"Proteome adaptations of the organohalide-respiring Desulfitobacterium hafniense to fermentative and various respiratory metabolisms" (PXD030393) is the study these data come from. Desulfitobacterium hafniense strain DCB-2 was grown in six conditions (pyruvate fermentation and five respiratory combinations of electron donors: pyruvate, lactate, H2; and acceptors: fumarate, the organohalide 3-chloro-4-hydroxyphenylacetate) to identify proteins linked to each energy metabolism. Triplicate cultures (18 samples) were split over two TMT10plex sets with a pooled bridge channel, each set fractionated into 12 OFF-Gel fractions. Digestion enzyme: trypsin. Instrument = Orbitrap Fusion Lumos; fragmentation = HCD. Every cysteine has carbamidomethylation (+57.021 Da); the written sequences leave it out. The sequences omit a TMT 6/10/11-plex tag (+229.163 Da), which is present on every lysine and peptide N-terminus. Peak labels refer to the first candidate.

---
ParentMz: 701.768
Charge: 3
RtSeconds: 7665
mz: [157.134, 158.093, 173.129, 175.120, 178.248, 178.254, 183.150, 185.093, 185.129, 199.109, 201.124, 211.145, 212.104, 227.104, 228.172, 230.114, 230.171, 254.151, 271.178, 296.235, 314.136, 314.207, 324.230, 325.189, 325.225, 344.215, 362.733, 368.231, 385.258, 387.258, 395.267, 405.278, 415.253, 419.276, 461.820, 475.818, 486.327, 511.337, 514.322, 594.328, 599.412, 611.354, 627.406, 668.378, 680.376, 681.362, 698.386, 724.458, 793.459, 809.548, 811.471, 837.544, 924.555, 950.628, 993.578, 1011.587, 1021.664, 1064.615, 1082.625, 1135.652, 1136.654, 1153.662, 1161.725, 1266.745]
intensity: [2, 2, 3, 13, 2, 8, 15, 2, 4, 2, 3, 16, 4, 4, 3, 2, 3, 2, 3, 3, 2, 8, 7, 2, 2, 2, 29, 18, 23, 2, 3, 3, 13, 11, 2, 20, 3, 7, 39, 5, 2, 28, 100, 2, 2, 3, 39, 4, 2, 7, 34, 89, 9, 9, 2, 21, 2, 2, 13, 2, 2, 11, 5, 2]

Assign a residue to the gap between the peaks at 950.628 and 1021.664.
Observed difference: 71.036. Matching residue: alanine (A). Residue mass: 71.037.

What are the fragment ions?
  627.41 b4
  837.54 b6
  698.39 y6
  514.32 b3
  811.47 y7
  611.35 y5
  385.26 y3
  1011.59 y9
  368.23 y3-NH3
  211.15 internal LP
  183.15 internal LP-CO
  175.12 y1
  1082.63 y10
  415.25 b2
  1153.66 y11
  924.56 y8
  950.63 b7
  314.21 internal SLL
  809.55 a6
  324.23 internal LPL
  1161.73 b10-H2O
  594.33 y5-NH3
  724.46 b5
  185.13 internal IA
  212.10 internal AAS-H2O
  227.10 internal PE
  486.33 a3
  271.18 y2-NH3
  173.13 internal SL-CO
  201.12 internal SL
  230.17 cleaved tag
  395.27 internal PLIA
  681.36 y6-NH3
  314.14 internal SPE
  344.22 b1
  230.11 internal AAS
  1266.75 y12
  1021.66 b8
  599.41 a4
  387.26 a2
  157.13 internal IA-CO
  199.11 internal PE-CO
  1136.65 y11-H2O isotope
  680.38 y6-H2O
  993.58 y9-H2O
  793.46 y7-H2O
  1135.65 y11-H2O
  158.09 y1-NH3
  185.09 internal SP
  1064.62 y10-H2O

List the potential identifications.
NAVLPLIAASLLSPEPIR (prob. 0.99)